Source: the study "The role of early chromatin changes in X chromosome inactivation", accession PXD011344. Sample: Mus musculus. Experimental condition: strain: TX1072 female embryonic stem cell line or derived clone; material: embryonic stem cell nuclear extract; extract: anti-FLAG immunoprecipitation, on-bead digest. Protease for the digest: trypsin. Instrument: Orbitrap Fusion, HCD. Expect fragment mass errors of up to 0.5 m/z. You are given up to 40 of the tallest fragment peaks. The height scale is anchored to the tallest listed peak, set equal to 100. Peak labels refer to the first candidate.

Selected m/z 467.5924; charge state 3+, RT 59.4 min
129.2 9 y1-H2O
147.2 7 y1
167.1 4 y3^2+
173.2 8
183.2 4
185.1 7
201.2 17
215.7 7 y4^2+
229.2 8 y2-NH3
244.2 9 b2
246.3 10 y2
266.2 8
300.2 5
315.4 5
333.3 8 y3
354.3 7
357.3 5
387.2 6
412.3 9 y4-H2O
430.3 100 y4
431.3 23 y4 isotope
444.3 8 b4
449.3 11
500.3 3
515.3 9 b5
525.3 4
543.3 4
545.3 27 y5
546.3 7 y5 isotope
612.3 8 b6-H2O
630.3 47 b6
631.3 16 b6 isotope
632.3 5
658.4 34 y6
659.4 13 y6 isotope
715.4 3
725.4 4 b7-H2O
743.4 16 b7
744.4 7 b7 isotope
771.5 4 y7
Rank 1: DKSLADILDPSVK
Certainty: confident
Lower-ranked matches: none in contention
Mods: none | Chemical formula: C61H105N15O22 | Matched intensity: 80% | Bond coverage: 10 of 12 | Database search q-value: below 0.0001 | Source protein: Protein Shroom2 (Shroom2, A2ALU4)